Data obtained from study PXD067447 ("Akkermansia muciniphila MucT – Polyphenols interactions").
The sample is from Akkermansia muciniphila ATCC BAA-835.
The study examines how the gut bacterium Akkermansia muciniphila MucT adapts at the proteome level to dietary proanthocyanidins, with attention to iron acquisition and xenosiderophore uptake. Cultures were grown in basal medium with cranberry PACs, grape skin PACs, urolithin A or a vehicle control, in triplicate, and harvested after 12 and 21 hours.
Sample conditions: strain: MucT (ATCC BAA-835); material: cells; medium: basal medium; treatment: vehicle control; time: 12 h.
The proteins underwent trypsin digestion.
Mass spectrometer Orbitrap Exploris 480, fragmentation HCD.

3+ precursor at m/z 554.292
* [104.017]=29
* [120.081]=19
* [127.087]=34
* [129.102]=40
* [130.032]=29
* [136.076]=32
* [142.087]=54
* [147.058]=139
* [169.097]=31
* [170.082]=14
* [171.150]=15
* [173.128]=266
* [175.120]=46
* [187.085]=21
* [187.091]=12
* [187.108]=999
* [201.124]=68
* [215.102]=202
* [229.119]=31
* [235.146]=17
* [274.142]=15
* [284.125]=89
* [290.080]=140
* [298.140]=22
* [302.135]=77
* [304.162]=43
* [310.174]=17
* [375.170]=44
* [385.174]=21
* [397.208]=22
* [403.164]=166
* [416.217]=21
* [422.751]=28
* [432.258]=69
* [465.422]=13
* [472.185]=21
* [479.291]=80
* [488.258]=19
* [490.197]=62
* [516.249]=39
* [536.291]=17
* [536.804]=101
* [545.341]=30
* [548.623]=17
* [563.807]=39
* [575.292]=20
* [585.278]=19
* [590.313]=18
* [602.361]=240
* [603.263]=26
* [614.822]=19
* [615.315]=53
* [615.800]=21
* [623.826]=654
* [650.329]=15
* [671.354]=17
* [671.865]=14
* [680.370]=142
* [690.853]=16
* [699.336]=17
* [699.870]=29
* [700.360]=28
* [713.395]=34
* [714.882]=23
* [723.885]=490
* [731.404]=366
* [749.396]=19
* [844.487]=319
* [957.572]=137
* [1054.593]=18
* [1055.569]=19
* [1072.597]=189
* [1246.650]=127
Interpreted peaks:
175.120 → y1 +R
304.162 → y2 +E
432.258 → y3 +K
545.341 → y4 +L
602.361 → y5 +G
731.404 → y6 +E
844.487 → y7 +L
422.751 → y7^2
957.572 → y8 +L
479.291 → y8^2
1072.597 → y9 +D
536.804 → y9^2
1246.650 → y10 +C(pam)
623.826 → y10^2
680.370 → y11^2 +L
723.885 → y12^2 +S
215.102 → b2 +DV
302.135 → b3 +S
713.395 → y6-H2O
1054.593 → y9-H2O
1055.569 → y9-NH3
614.822 → y10-H2O^2
615.315 → y10-NH3^2
714.882 → y12-H2O^2
284.125 → b3-H2O
397.208 → b4-H2O
187.108 → a2
274.142 → a3
173.128 → internal-SL-CO
201.124 → internal-SL
229.119 → internal-DL
290.080 → internal-C(pam)D
375.170 → internal-SLC(pam)
403.164 → internal-LC(pam)D
490.197 → internal-SLC(pam)D
516.249 → internal-LC(pam)DL
Peptide call: DVSLC(pam)DLLEGLKER
Confidence in the match: 90%
Alternative assignments: none found
Explained intensity: 85%; Cleavages seen: 12 of 13; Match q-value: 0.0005; Measured neutral mass: 1659.854 Da